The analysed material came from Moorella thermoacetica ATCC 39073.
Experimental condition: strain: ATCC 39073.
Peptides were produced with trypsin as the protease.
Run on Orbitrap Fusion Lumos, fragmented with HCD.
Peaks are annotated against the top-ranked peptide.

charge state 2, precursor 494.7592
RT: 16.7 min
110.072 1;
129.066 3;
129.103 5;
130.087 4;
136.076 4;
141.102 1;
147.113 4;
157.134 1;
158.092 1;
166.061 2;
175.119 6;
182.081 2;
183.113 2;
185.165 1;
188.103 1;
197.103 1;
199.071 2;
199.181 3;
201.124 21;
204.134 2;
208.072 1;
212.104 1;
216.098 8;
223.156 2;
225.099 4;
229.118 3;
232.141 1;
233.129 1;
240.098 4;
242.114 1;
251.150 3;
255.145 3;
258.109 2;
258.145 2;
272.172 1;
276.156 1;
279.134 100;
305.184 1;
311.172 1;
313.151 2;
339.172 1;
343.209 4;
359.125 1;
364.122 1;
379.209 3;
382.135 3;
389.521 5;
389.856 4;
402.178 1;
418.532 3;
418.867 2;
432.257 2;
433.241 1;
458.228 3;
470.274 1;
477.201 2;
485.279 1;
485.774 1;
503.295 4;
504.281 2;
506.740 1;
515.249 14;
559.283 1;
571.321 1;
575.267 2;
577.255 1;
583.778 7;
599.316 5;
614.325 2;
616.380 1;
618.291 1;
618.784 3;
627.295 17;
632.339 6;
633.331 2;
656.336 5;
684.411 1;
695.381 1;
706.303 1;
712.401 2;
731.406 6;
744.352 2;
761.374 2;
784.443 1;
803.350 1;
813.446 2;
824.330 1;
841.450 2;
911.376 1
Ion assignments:
ion	m/z
y1-NH3	158.09
y1	175.12
y2	232.14
b2-H2O	240.10
b2	258.11
y4	432.26
y5-H2O	485.28
y5	503.30
y6-H2O	614.33
y6	632.34
y7	731.41
y8-H2O	841.45
Plausible peptides:
1) EQVEATVGR | very likely
Molecular formula: C40H69N13O16; Explained intensity: 11%; Backbone bonds with an ion: 6 of 8; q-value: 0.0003; Measured neutral mass: 987.504 Da